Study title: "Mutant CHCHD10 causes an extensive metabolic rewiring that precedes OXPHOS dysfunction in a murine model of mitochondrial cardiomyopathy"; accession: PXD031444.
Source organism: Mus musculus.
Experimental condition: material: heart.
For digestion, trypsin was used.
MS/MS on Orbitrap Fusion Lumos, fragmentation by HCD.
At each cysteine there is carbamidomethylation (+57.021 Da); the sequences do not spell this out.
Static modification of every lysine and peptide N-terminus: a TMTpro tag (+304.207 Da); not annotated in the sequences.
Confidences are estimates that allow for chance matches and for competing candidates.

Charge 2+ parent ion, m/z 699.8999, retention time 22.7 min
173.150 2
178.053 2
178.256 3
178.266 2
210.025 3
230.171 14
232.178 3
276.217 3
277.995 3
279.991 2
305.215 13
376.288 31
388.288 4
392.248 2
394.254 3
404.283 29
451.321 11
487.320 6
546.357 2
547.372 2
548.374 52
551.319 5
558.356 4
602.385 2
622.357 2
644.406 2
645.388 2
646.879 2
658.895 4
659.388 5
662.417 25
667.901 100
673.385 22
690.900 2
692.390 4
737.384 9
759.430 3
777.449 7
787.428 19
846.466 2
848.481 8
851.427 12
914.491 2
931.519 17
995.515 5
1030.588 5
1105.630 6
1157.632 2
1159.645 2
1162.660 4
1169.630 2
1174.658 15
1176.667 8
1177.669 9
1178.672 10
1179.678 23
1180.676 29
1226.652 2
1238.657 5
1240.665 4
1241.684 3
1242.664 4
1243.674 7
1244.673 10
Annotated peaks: y1 (451.321), y2 (548.374), y3 (662.417), y4 (777.449), y5 (848.481), y6 (995.515), b1 (404.283), b2 (551.319), b3 (622.357), b4 (737.384), b5 (851.427), y3-H2O (644.406), y3-NH3 (645.388), y4-H2O (759.430), y6-CH4SO (931.519), b2-CH4SO (487.320), b3-CH4SO (558.356), b4-CH4SO (673.385), b5-CH4SO (787.428), a1 (376.288), p-CH4SO^2 (667.901), p-H2O^2 (690.900), whole tag (305.215)
Best candidate: VM[Oxidation]ADNPK, 99%
Mods: oxidation on M2
Mass error: +1.3 ppm
Intensity explained: 64%
From protein: Enoyl-CoA delta isomerase 1, mitochondrial (Eci1, P42125)
Observed mass: 1397.785 Da